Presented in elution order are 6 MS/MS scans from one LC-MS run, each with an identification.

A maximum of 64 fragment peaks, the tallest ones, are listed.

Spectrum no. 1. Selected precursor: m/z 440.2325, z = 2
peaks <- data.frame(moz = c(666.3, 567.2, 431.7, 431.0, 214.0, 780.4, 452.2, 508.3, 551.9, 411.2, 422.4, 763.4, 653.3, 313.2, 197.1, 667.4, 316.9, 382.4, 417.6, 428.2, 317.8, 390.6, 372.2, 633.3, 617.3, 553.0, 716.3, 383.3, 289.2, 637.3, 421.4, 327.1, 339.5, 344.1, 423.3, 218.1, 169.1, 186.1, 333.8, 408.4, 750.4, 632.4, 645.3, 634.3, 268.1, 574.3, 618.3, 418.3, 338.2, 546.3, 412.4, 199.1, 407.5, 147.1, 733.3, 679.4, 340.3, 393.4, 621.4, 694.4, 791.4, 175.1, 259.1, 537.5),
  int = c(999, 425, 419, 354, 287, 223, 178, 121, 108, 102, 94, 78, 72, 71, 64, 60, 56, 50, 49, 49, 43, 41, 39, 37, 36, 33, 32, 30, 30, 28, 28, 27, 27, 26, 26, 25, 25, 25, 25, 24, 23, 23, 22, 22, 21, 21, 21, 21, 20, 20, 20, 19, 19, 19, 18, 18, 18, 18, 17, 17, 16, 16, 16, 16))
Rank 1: VNVDYAAK
Certainty: high, 99%
Matched peaks: 147.1 y1, 218.1 y2, 289.2 y3, 452.2 y4, 567.2 y5, 666.3 y6, 780.4 y7, 390.6 y7^2+, 214.0 b2, 313.2 b3, 428.2 b4, 733.3 b7, 763.4 y7-NH3, 197.1 b2-NH3, 411.2 b4-NH3, 574.3 b5-NH3, 645.3 b6-NH3, 716.3 b7-NH3, 186.1 a2, 431.0 precursor-H2O^2+, 412.4 b4-NH3 isotope, 667.4 y6 isotope

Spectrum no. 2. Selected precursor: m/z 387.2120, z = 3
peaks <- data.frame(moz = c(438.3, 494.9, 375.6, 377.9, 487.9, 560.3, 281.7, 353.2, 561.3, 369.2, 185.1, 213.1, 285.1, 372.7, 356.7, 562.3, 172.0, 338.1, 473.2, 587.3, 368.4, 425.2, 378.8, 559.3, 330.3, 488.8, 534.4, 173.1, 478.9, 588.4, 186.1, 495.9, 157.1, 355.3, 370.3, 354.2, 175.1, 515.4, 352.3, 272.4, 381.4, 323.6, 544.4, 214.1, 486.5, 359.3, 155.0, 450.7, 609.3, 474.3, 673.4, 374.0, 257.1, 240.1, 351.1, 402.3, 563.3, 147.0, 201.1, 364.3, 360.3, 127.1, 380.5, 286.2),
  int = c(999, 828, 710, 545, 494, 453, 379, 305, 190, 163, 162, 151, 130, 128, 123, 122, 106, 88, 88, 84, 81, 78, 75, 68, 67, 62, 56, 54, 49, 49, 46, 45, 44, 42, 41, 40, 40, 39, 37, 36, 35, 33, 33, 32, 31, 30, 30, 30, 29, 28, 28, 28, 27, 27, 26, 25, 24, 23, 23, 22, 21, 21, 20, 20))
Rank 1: GNLISIHSYR
Certainty: high, 99%
Matched peaks: 175.1 y1, 338.1 y2, 425.2 y3, 213.1 y3^2+, 562.3 y4, 281.7 y4^2+, 438.3 y7^2+, 494.9 y8^2+, 172.0 b2, 285.1 b3, 157.1 y1-H2O, 372.7 y6-H2O^2+, 155.0 b2-NH3, 257.1 a3, 368.4 b7^2+ or y9^3+, 563.3 y4 isotope

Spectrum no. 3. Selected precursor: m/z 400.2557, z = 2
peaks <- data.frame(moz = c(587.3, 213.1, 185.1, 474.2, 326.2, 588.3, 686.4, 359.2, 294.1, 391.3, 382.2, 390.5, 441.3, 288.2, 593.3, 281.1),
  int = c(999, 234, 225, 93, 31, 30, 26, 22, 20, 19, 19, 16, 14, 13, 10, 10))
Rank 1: LVLDAIR
Certainty: high, 98%
Matched peaks: 288.2 y2, 359.2 y3, 474.2 y4, 587.3 y5, 686.4 y6, 213.1 b2, 326.2 b3, 441.3 b4, 185.1 a2, 588.3 y5 isotope

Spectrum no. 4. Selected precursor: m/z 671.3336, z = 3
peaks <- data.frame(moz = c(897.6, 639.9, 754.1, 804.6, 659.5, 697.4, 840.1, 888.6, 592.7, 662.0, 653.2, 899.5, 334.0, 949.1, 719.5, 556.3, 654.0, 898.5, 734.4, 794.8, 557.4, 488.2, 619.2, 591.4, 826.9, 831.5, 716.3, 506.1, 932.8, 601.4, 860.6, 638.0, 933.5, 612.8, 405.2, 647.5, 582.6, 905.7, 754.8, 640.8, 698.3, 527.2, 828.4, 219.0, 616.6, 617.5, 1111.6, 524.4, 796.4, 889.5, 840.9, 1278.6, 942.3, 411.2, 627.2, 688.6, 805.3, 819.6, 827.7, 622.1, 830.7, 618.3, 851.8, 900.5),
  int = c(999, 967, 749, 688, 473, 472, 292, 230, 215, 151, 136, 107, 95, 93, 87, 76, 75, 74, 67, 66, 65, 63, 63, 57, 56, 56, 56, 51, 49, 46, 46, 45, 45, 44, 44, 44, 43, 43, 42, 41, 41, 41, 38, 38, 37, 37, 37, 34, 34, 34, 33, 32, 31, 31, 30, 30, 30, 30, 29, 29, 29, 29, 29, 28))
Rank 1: FADATLDPQWIHVDVER
Certainty: high, 99%
Matched peaks: 527.2 y8^2+, 1278.6 y10, 639.9 y10^2+, 697.4 y11^2+, 754.1 y12^2+, 804.6 y13^2+, 840.1 y14^2+, 897.6 y15^2+, 932.8 y16^2+, 219.0 b2, 334.0 b3, 405.2 b4, 506.1 b5, 619.2 b6, 734.4 b7, 888.6 y15-H2O^2+, 592.7 y15-H2O^3+, 488.2 b5-H2O, 716.3 b7-H2O

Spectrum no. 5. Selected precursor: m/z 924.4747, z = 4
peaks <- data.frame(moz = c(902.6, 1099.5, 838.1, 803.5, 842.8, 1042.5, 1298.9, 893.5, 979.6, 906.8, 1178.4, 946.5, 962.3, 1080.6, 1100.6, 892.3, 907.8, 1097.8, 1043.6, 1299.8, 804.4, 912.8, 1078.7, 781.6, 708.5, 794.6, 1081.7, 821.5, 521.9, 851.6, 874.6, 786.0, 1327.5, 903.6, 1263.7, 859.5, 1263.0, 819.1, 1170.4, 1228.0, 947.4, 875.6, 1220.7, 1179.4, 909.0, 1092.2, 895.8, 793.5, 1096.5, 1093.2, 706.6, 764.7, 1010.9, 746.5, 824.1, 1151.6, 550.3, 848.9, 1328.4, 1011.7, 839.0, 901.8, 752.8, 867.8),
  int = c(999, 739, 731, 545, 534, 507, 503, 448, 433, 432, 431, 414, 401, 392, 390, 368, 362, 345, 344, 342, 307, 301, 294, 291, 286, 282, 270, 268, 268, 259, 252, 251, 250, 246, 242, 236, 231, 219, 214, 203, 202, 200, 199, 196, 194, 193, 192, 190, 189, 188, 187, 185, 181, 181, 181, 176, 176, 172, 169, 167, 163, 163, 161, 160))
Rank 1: EVNELATVLKDEYGIEPAAAAVAVAAGPAAGGAAAAEEK
Certainty: fairly high, 90%
Matched peaks: 746.5 y8, 803.5 y9, 874.6 y10, 1042.5 y12, 521.9 y12^2+, 1099.5 y13, 550.3 y13^2+, 1170.4 y14, 706.6 y17^2+, 946.5 y23^2+, 1010.9 y24^2+, 1096.5 y26^2+, 1097.8 b10, 752.8 b13^2+, 781.6 b14^2+, 838.1 b15^2+, 902.6 b16^2+, 1178.4 b23^2+, 1228.0 b24^2+, 1298.9 b26^2+, 1327.5 b27^2+, 804.4 y9 isotope, 1043.6 y12 isotope, 1100.6 y13 isotope

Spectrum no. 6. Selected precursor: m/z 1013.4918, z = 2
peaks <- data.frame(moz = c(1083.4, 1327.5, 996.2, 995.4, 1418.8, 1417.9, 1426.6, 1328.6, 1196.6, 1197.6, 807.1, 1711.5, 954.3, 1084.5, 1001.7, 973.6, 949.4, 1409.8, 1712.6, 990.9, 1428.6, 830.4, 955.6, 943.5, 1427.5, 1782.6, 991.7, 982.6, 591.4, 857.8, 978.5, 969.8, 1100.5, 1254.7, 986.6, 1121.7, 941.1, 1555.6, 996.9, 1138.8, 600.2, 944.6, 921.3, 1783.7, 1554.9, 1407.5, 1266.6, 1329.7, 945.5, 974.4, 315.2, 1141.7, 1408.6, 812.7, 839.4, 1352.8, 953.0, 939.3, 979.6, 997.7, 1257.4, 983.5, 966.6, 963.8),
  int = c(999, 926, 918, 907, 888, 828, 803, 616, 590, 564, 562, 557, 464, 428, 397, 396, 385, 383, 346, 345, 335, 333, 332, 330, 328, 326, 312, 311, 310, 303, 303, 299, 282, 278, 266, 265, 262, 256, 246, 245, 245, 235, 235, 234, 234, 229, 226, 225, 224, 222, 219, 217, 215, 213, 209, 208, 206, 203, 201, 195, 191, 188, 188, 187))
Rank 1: AQESAIVMLEDFTFEAPK
Certainty: high, 99%
Matched peaks: 315.2 y3, 591.4 y5, 839.4 y7, 954.3 y8, 1083.4 y9, 1196.6 y10, 1327.5 y11, 1426.6 y12, 600.2 b6, 830.4 b8, 943.5 b9, 1711.5 b15, 1782.6 b16, 1407.5 a13, 944.6 b9 isotope, 1084.5 y9 isotope, 1328.6 y11 isotope, 1427.5 y12 isotope, 1712.6 b15 isotope, 1783.7 b16 isotope

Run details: Proteins were cut into peptides with trypsin. The mass spectrometer used was LTQ Orbitrap Velos, with CID as the fragmentation method. Expect fragment mass errors of up to 0.5 m/z.